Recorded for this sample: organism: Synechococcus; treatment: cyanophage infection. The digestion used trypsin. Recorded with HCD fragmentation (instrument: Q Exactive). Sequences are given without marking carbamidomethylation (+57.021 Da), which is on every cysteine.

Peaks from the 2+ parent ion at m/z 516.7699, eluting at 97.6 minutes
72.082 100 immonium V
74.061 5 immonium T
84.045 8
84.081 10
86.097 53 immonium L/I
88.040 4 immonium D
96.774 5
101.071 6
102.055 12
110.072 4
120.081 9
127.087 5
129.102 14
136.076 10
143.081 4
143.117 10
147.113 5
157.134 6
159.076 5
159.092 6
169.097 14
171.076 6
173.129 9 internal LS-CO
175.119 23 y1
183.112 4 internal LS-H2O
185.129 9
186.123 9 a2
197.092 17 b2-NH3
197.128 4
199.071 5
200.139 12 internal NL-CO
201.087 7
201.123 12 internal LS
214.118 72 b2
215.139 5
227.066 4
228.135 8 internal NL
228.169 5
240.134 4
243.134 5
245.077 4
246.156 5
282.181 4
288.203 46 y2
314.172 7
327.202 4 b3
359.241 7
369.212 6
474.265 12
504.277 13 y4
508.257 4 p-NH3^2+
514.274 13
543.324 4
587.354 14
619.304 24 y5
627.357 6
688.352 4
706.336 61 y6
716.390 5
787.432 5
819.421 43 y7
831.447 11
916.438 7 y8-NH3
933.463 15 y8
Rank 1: VNLSDTDLR (prob. 99%)
Modifications: none
Chemical formula: C42H73N13O17
Monoisotopic mass: 1031.5247 Da
Error: +0.5 ppm
Explained intensity: 65%
Backbone bonds with an ion: 7 of 8
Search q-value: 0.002
Precursor neutral mass: 1031.525 Da